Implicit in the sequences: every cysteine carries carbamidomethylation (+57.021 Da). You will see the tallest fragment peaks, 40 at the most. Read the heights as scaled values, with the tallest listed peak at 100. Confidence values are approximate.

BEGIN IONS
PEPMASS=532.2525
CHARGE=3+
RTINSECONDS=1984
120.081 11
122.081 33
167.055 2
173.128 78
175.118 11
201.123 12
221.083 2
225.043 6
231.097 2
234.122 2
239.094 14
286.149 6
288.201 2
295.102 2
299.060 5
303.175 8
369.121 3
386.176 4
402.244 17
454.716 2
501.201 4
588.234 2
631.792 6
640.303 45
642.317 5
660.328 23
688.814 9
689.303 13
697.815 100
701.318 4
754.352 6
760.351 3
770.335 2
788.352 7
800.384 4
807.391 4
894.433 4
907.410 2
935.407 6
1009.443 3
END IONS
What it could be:
* SLDNRDSFEEVQR | 99%
PTMs: none
Formula: C65H103N21O26
Calculated mass: 1593.7383 Da
Matched intensity: 83%
Bonds covered: 10 of 12
Protein's organism: Homo sapiens
Measured neutral mass: 1593.736 Da
Annotated peaks:
y11^2+ 697.815
a2 173.128
y10^2+ 640.303
y5 660.328
y3 402.244
y11-NH3^2+ 689.303
b2 201.123
y1 175.118
imm. F 120.081
y11-H2O^2+ 688.814
y2 303.175
b7 788.352
b8 935.407
y12^2+ 754.352
y2-NH3 286.149
y10-NH3^2+ 631.792
y5-H2O 642.317
y6 807.391
int. DNR 386.176
y7 894.433
b6 701.318
int. DNRD 501.201
a7 760.351
y8 1009.443
b7-H2O 770.335

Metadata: The sample was prepared from Homo sapiens. Ion dissociation was performed by HCD.